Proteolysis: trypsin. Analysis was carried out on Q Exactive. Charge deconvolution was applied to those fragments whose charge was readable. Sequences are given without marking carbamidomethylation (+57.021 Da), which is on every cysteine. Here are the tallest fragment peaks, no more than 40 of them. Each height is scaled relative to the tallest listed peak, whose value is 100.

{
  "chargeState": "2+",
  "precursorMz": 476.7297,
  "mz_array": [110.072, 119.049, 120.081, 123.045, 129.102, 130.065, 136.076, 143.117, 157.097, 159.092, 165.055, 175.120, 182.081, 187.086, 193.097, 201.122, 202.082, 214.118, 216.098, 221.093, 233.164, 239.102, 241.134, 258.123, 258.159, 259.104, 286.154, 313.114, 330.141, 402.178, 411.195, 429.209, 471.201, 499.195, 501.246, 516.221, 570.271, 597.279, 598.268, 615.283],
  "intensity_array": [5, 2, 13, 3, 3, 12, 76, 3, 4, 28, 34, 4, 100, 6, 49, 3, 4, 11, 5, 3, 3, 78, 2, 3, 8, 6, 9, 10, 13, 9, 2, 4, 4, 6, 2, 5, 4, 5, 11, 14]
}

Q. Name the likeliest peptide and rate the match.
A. VNSGAWVGY, 99%

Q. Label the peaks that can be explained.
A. internal-VG-CO = 129.102, Imm-Y = 136.076, internal-VG = 157.097, Imm-W = 159.092, y1 = 182.081, internal-NS = 202.082, b2 = 214.118, internal-SGA = 216.098, y2-H2O = 221.093, y2 = 239.102, internal-AW = 258.123, internal-WV-CO = 258.159, internal-NSG = 259.104, internal-WV = 286.154, internal-NSGA = 330.141, internal-SGAW = 402.178, b5-H2O = 411.195, b5 = 429.209, b6-H2O = 597.279, b6 = 615.283

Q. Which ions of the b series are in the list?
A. b2, b5 and b6.

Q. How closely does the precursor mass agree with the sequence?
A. By calculation the m/z is 476.7298, which means an error of -0.2 ppm.

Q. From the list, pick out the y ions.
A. y1 and y2.

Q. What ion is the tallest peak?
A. The ion y1 gives the peak at m/z 182.081; it corresponds to the last residue (Y), charge 1+.